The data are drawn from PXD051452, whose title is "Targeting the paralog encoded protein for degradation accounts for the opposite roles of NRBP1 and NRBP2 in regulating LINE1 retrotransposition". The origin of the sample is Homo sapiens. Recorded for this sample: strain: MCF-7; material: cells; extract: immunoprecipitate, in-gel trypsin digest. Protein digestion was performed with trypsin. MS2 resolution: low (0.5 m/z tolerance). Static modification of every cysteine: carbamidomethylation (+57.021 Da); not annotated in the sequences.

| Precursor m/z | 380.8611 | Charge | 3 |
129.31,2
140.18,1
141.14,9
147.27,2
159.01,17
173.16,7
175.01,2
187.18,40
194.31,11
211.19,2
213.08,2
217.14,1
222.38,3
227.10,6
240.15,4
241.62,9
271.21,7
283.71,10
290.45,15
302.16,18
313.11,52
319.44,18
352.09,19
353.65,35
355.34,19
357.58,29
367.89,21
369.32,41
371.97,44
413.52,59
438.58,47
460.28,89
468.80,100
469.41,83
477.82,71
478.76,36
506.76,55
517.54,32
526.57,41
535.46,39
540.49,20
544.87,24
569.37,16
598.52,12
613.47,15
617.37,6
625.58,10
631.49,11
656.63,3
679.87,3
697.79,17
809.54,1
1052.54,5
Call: ADEKKFW[Dioxidation]GK, probability 85%
Precursor error: +0.3 ppm; Share of listed intensity explained: 40%; Backbone bonds with an ion: 5 of 8; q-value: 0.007; Order not fixed by the main ion series: F6-W7, G8-K9
Peaks accounted for: y4 at 569.37, y6(2+) at 413.52, y7(2+) at 477.82, y8(2+) at 535.46, y8(3+) at 357.58, b2 at 187.18, b7(2+) at 469.41, y8-17 at 1052.54, b7-18(2+) at 460.28, a2 at 159.01, b7(3+) or y7-18(3+) at 313.11